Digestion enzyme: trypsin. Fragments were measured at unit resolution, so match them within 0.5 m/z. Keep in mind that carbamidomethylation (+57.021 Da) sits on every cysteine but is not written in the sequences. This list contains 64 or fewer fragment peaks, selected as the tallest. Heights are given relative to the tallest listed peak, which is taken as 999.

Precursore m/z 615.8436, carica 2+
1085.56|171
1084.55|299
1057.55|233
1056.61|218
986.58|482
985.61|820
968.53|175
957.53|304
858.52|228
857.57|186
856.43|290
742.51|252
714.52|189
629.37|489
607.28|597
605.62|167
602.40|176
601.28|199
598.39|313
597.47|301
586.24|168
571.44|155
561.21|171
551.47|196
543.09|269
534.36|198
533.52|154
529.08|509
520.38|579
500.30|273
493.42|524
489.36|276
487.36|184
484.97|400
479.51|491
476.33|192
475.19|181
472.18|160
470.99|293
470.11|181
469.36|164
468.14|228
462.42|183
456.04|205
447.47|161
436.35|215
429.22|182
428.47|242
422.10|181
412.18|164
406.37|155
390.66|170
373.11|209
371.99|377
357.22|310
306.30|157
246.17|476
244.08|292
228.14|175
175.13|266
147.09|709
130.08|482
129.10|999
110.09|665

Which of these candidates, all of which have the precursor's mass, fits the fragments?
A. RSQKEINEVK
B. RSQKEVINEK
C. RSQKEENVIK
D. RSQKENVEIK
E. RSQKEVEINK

Answer: A, RSQKEINEVK. Compare the matched b and y ions: 15 for A, 9 for B, 9 for C, 9 for D and 10 for E.

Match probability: 0.99
Matched peaks: 147.09 (y1) | 246.17 (y2) | 489.36 (y4) | 244.08 (b2) | 500.30 (b4) | 629.37 (b5) | 742.51 (b6) | 856.43 (b7) | 985.61 (b8) | 493.42 (b8(2+)) | 1084.55 (b9) | 228.14 (y2-H2O) | 1057.55 (y9-NH3) | 968.53 (b8-NH3) | 129.10 (a1) | 601.28 (a5) | 357.22 (y3-H2O or y6-H2O(2+)) | 371.99 (b6(2+) or b3) | 1056.61 (a9 or y9-H2O) | 607.28 (parent-H2O(2+)) | 857.57 (b7+i) | 986.58 (b8+i) | 1085.56 (b9+i)